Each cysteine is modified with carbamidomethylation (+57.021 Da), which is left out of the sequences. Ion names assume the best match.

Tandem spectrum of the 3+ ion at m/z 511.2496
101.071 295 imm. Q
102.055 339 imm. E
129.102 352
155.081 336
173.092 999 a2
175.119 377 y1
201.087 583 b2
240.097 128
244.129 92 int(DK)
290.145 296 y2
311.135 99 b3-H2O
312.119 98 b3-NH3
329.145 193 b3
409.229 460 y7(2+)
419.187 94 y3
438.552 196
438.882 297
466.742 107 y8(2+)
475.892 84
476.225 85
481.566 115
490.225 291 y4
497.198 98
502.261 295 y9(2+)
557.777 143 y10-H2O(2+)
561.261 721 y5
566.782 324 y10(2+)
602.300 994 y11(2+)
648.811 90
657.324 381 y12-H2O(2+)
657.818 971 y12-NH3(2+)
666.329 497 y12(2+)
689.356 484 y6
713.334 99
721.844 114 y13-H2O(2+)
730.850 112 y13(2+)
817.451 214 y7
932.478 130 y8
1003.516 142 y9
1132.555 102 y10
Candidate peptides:
#1 AEQAEADKKAAEDR | 0.99
PTMs: none | Elemental formula: C61H102N20O26 | Theoretical neutral mass: 1530.7274 Da | Precursor mass error: -0.3 ppm | Explained intensity: 84% | Bond coverage: 13 of 13 | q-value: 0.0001 | From protein: Tropomyosin alpha-1 chain (TPM1, P09493) | Species: Homo sapiens

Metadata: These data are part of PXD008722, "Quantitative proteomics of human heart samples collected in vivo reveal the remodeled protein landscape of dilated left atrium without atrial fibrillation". Sample: Homo sapiens. Sample conditions: material: right atrium biopsy; clinical group: mitral valve regurgitation; fraction: 4. Enzyme: trypsin. The fragmentation method was HCD, and the measurements were made on Q Exactive.